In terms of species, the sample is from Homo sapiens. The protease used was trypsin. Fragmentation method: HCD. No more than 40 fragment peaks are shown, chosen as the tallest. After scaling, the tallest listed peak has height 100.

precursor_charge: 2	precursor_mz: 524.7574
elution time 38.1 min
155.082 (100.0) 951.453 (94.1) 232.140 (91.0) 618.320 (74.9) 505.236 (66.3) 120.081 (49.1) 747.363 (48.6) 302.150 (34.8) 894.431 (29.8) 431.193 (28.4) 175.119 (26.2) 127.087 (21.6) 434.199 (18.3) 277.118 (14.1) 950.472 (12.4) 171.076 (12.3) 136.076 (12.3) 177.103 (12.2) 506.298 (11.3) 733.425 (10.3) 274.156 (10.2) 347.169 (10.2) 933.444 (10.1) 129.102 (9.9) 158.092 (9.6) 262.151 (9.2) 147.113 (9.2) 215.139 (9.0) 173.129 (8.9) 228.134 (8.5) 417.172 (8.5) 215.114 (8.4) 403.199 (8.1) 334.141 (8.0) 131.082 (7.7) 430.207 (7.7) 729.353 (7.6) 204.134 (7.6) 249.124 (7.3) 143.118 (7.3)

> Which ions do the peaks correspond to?
175.12,y1 +R
232.14,y2 +G
347.17,y3 +D
434.20,y4 +S
505.24,y5 +A
618.32,y6 +L
747.36,y7 +Q(+0.98)
894.43,y8 +F
951.45,y9 +G
155.08,b2 +PG
302.15,b3 +F
431.19,b4 +Q(+0.98)
158.09,y1-NH3
215.11,y2-NH3
417.17,y4-NH3
729.35,y7-H2O
933.44,y9-H2O
127.09,a2
274.16,a3
403.20,a4
249.12,FQ(+0.98)-CO internal
277.12,FQ(+0.98) internal
334.14,GFQ(+0.98) internal
120.08,immonium F

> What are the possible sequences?
PGFQ(+0.98)LASDGR
Chance of being right: 99%

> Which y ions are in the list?
y1, y2, y3, y4, y5, y6, y7, y8 and y9.

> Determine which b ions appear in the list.
b2, b3 and b4.